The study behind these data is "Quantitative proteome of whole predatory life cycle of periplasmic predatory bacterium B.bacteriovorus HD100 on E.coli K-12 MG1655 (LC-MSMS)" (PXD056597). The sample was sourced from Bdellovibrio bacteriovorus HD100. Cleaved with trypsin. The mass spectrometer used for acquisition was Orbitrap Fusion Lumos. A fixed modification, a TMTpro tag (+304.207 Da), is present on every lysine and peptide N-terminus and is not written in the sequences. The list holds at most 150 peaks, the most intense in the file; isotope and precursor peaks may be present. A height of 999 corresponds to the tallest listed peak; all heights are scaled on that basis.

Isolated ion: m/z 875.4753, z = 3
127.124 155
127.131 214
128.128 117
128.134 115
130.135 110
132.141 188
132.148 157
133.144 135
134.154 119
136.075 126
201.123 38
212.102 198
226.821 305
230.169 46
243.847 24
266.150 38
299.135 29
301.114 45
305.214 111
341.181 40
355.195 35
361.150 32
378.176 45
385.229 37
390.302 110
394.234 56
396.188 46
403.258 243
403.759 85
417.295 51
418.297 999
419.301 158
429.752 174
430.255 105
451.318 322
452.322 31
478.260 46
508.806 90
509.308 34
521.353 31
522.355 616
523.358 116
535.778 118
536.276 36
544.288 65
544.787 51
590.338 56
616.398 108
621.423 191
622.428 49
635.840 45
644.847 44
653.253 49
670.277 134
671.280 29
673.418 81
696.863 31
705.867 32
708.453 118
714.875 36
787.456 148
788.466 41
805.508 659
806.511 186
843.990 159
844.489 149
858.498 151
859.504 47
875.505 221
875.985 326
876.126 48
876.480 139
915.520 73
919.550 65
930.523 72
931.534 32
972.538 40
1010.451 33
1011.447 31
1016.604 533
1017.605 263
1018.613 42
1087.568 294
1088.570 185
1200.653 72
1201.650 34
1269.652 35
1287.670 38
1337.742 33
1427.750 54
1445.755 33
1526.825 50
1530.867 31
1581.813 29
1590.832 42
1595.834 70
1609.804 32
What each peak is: 451.318 = y1 +K, 522.355 = y2 +A, 621.423 = y3 +V, 708.453 = y4 +S, 805.508 = y5 +P, 403.258 = y5 2+, 919.550 = y6 +N, 1016.604 = y7 +P, 508.806 = y7 2+, 590.338 = y8 2+ +Y, 1337.742 = y10 +GT, 418.297 = b1 +I, 616.398 = b3 +PT, 673.418 = b4 +G, 787.456 = b5 +N, 858.498 = b6 +A, 915.520 = b7 +G, 972.538 = b8 +G, 1087.568 = b9 +D, 1200.653 = b10 +L, 1445.755 = b13 +SGT, 1427.750 = b13-H2O, 390.302 = a1, 201.123 = internal-LS, 212.102 = internal-PN, 299.135 = internal-NPS, 301.114 = internal-AGGD, 355.195 = internal-PSVA, 396.188 = internal-PNPS, 136.075 = Imm-Y, 305.214 = intact tag, 127.124 = reporter ion, 127.131 = reporter ion, 128.128 = reporter ion, 128.134 = reporter ion, 130.135 = reporter ion, 132.141 = reporter ion, 132.148 = reporter ion, 133.144 = reporter ion, 134.154 = reporter ion, 403.759 = y5 2+ isotope, 419.301 = b1 isotope, 452.322 = y1 isotope, 509.308 = y7 2+ isotope, 523.358 = y2 isotope, 622.428 = y3 isotope, 788.466 = b5 isotope, 806.511 = y5 isotope, 859.504 = b6 isotope, 1017.605 = y7 isotope, 1018.613 = y7 2nd isotope, 1088.570 = b9 isotope, 1201.650 = b10 isotope
Leading candidate: IPTGNAGGDLSGTYPNPSVAK [99%]
Modified residues: only the fixed ones; Molecular formula: C103[13C]14H188N26[15N]4O37; Monoisotopic mass: 2623.4103 Da; Intensity explained: 72%; Protein match: Peptidase S74 domain-containing protein (Bd2088, Q6MLC4); Residues: 253-273; Organism: Bdellovibrio bacteriovorus; Measured neutral mass: 2623.404 Da; Residues the ladder does not order: P2-T3, G12-T13